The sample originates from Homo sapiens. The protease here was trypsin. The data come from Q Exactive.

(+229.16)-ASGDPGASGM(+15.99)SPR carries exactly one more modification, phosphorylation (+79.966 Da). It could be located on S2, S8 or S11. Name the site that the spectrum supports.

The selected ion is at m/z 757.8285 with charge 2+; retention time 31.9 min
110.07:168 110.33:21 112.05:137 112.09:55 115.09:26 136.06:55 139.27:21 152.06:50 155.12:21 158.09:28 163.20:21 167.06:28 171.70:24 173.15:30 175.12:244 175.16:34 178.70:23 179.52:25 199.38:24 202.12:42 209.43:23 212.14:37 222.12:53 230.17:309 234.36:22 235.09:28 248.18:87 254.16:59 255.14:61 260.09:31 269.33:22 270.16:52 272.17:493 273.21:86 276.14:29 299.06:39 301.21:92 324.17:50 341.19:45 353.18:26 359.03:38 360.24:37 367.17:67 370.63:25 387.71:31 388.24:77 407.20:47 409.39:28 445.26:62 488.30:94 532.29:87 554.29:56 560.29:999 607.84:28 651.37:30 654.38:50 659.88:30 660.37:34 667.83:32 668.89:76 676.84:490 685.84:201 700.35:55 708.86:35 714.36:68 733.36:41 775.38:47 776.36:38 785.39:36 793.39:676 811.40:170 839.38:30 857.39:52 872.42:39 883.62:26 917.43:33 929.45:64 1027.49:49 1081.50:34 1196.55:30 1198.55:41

Site: S11. Peptide: (+229.16)-ASGDPGASGM(+15.99)S(+79.97)PR. The fragment evidence, b8 at 872.42 and b9 at 929.45, agrees with S11 but not with S8. The assignment to S11 agrees with b2 at 388.24, b4 at 560.29 and b6 at 714.36, while the assignment to S2 does not.

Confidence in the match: confident, 99%
Annotation: 560.29 b4 | 272.17 y2 | 230.17 tag ion | 175.12 y1 | 301.21 b1 | 532.29 a4 | 273.21 a1 | 388.24 b2 | 714.36 b6 | 929.45 b9 | 445.26 b3 | 255.14 y2-NH3 | 254.16 y2-H2O | 112.09 Imm-R-NH3 | 857.39 y9-H3PO4 | 341.19 y3-H3PO4 | 872.42 b8 | 360.24 a2 | 785.39 b7 | 260.09 internal SGD | 158.09 y1-NH3